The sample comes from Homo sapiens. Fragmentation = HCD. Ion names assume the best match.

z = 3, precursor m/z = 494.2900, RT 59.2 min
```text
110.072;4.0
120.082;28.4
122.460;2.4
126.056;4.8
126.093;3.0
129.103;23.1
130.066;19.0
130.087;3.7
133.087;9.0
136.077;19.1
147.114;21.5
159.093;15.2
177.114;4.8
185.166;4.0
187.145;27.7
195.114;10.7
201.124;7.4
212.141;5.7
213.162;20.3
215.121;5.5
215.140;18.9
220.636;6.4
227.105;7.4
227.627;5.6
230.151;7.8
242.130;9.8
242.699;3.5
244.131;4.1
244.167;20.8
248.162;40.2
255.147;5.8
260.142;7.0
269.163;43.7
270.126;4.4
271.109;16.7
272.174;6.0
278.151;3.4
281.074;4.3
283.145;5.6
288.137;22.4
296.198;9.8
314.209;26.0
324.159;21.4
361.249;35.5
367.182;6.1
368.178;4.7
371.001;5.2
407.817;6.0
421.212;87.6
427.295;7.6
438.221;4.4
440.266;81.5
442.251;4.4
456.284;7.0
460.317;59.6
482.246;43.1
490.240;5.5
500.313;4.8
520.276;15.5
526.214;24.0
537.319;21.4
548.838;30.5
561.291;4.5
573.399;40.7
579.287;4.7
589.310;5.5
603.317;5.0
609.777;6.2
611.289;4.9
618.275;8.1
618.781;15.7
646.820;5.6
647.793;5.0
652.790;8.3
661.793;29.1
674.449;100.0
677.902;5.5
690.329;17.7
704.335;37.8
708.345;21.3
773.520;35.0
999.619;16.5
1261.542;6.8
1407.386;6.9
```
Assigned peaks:
  129.103 y1-H2O
  130.087 y1-NH3
  147.114 y1
  159.093 immonium W
  230.151 y2-H2O
  248.162 y2
  260.142 a2
  270.126 b2-H2O
  288.137 b2
  296.198 internal-VTL-H2O
  314.209 internal-VTL
  324.159 internal-PPE
  361.249 y3
  367.182 b3-H2O
  421.212 internal-PPPE
  427.295 internal-TLVL
  460.317 y4
  482.246 b4
  500.313 y9(2+)
  548.838 y10(2+)
  561.291 b5-H2O
  573.399 y5
  674.449 y6
  690.329 b6-H2O
  708.345 b6
  773.520 y7
  999.619 y9
Putative IDs:
* WTPPPEVTLVLTK, confident
Calculated mass: 1479.8337 Da
Intensity explained: 51%
Bond coverage: 10 of 12
Stretches of unproven order: W1-T2, P5-E6